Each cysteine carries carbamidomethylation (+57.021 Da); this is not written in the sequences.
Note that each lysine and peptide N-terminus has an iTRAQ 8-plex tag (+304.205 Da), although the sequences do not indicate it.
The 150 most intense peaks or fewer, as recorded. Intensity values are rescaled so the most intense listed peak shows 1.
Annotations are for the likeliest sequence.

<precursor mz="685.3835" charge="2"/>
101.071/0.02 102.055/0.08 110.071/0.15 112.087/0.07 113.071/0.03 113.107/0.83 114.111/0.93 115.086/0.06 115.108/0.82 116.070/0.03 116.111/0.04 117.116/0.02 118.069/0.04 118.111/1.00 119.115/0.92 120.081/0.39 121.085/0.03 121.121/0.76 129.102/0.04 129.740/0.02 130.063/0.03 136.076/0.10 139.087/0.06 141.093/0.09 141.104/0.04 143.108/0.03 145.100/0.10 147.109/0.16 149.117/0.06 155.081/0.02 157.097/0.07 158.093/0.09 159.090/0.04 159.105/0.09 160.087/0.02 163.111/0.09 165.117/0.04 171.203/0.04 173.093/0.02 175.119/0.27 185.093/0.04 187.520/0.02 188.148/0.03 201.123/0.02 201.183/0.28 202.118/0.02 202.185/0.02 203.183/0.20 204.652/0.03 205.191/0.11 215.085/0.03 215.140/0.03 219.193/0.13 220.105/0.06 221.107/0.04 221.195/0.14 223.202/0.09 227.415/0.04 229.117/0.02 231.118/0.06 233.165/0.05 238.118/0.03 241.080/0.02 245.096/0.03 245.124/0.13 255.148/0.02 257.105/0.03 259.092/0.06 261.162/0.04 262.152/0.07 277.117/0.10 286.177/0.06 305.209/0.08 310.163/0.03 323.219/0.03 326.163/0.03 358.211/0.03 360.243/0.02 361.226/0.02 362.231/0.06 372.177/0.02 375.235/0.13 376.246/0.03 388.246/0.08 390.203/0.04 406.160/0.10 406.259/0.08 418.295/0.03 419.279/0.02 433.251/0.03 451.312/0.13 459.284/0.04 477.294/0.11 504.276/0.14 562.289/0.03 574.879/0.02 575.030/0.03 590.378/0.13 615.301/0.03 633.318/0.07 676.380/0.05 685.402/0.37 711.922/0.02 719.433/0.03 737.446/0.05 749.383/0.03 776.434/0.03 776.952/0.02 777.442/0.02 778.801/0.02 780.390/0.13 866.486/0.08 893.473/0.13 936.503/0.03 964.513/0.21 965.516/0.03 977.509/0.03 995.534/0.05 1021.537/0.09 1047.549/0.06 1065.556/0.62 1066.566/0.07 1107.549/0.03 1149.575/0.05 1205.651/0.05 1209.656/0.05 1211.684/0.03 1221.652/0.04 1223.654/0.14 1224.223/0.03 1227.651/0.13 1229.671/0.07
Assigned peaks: 175.119 = y1 +R; 262.152 = y2 +S; 375.235 = y3 +I; 504.276 = y4 +E; 633.318 = y5 +E; 780.390 = y6 +F; 893.473 = y7 +L; 964.513 = y8 +A; 406.259 = b1 +T; 477.294 = b2 +A; 590.378 = b3 +L; 737.446 = b4 +F; 866.486 = b5 +E; 995.534 = b6 +E; 158.093 = y1-NH3; 245.124 = y2-NH3; 358.211 = y3-NH3; 615.301 = y5-H2O; 459.284 = b2-H2O; 719.433 = b4-H2O; 977.509 = b6-H2O; 676.380 = precursor-H2O^2; 372.177 = internal-EEI; 390.203 = internal-LFE; 406.160 = internal-FEE; 102.055 = imm. E; 112.087 = imm. R-NH3; 113.107 = tag reporter; 114.111 = tag reporter; 115.108 = tag reporter; 116.111 = tag reporter; 117.116 = tag reporter; 118.111 = tag reporter; 119.115 = tag reporter; 121.121 = tag reporter; 965.516 = y8 iso1
Top candidate: TALFEEISR, probability 99%
Modifications: only the fixed ones | Intensity explained: 55% | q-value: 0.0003 | Organism: Capra hircus | Order not fixed by the main ion series: none

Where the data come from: The specimen is from Capra hircus. Conditions of this sample: strain: Anhui white goat; material: ovary; itraq mix: prepubertal and pubertal ovaries. Digestion of the proteins employed trypsin. The spectra were recorded on Q Exactive HF.